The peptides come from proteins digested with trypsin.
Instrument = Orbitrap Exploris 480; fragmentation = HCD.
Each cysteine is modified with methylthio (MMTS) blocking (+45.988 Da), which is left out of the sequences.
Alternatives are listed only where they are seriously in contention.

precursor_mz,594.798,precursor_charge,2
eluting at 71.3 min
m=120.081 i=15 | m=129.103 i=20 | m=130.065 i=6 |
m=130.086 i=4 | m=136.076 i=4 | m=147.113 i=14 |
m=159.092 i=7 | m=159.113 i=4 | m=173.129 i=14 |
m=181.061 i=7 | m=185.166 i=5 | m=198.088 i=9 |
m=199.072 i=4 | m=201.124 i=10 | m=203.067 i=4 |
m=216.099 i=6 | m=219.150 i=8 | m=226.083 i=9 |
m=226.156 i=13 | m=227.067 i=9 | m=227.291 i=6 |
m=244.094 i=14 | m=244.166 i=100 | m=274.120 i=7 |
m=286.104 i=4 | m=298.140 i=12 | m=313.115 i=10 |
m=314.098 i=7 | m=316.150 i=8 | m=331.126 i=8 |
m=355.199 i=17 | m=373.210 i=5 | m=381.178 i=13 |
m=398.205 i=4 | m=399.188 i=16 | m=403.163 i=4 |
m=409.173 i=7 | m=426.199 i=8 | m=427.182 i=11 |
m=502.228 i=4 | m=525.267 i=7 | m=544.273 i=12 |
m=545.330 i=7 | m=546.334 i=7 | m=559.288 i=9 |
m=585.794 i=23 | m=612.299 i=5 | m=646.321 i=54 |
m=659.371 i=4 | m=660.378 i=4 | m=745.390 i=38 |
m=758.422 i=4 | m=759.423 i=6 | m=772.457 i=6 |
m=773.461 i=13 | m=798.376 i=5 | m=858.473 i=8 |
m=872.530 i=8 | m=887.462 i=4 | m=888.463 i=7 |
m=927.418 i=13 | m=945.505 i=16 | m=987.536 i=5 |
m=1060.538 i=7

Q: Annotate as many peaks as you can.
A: 129.103 -> y1-18, 130.086 -> y1-17, 147.113 -> y1, 159.092 -> W immonium, 173.129 -> internal SL-28, 201.124 -> internal SL, 203.067 -> internal DS, 216.099 -> a2, 226.083 -> b2-18, 226.156 -> y2-18, 227.067 -> b2-17, 244.094 -> b2, 244.166 -> y2, 274.120 -> internal SW, 298.140 -> internal DSL-18, 313.115 -> b3-18, 314.098 -> b3-17, 316.150 -> internal DSL, 331.126 -> b3, 355.199 -> y3-18, 373.210 -> y3, 403.163 -> internal SWE, 426.199 -> b4-18, 427.182 -> b4-17, 502.228 -> internal VSWE, 525.267 -> b5-18, 559.288 -> y4, 585.794 -> precursor-18^2, 612.299 -> b6-18, 646.321 -> y5, 745.390 -> y6, 798.376 -> b7-18, 858.473 -> y7, 927.418 -> b8-18, 945.505 -> y8, 1060.538 -> y9

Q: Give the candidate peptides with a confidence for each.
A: {"QDSLVSWEPK": "high, 99%"}

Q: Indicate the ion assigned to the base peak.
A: Peak m/z 244.166 -> y2: the last 2 residues (PK), charge 1+.

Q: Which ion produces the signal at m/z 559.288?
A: The peak at m/z 559.288 is assigned to y4, which represents the last 4 residues (WEPK), charge 1+.